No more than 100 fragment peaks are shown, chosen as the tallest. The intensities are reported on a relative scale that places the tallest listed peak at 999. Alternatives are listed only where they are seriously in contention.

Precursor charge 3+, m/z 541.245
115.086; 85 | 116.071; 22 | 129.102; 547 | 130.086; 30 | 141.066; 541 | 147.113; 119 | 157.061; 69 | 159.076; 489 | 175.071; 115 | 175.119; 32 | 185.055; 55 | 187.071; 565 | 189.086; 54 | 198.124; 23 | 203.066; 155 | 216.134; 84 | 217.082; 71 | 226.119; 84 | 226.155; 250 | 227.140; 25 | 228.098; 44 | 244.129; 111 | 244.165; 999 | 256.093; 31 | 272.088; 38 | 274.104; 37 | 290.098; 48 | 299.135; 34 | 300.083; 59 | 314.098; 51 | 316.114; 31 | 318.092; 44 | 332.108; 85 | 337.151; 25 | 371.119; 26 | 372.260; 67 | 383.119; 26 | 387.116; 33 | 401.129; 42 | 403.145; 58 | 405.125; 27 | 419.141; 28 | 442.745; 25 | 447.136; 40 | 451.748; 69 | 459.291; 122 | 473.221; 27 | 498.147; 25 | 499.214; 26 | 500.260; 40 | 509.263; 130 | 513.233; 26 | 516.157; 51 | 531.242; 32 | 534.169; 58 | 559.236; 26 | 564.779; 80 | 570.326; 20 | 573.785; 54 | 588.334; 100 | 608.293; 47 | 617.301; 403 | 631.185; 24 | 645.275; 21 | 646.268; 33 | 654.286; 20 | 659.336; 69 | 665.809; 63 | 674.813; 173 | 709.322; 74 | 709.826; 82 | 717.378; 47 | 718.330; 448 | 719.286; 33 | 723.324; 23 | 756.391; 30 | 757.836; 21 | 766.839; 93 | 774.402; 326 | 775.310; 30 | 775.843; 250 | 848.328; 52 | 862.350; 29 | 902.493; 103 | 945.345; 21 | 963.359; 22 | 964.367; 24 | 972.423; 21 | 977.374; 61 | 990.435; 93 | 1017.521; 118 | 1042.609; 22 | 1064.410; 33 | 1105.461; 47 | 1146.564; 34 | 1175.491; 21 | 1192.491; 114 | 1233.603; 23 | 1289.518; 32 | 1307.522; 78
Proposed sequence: ADSDSEDKGEESKPK (99%)
Modified residues: none
Intensity explained: 77%
Organism: Homo sapiens
Neutral mass: 1620.713 Da
Order taken from the database: none
Marked peaks: 129.102 is y1-H2O, 130.086 is y1-NH3, 147.113 is y1, 159.076 is a2, 175.071 is int. DS-CO, 185.055 is int. DS-H2O, 187.071 is b2, 189.086 is int. SE-CO, 198.124 is int. SK-H2O, 203.066 is int. DS, 216.134 is int. SK, 217.082 is int. SE, 226.155 is y2-H2O, 227.140 is y2-NH3, 244.129 is int. DK, 244.165 is y2, 256.093 is b3-H2O, 272.088 is int. SDS-H2O, 274.104 is b3, 290.098 is int. SDS, 300.083 is int. DSD-H2O, 314.098 is int. DSE-H2O, 316.114 is int. GEE, 318.092 is int. DSD, 332.108 is int. DSE, 371.119 is b4-H2O, 372.260 is y3, 403.145 is int. GEES, 405.125 is int. DSDS, 419.141 is int. SDSE, 442.745 is y8-H2O++, 447.136 is int. DSED, 451.748 is y8++, 459.291 is y4, 500.260 is y9-H2O++, 509.263 is y9++, 564.779 is y10-H2O++, 570.326 is y5-H2O, 573.785 is y10++, 588.334 is y5, 608.293 is y11-H2O++, 617.301 is y11++, 665.809 is y12-H2O++, 674.813 is y12++, 709.322 is y13-H2O++, 709.826 is y13-H2O++ isotope, 717.378 is y6, 718.330 is y13++, 756.391 is y7-H2O, 766.839 is y14-H2O++, 774.402 is y7, 775.843 is y14++, 848.328 is b8, 902.493 is y8, 1017.521 is y9, 1146.564 is y10, 1233.603 is y11

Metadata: Sample origin: Homo sapiens. Conditions of this sample: clinical group: histologically normal; time: adult; material: testis; extract: SDS-PAGE gel protein fractionation; method: gel fractionation, LTQ Orbitrap Elite; fraction: 19. Digestion of the proteins employed trypsin. For these spectra the fragmentation method was HCD.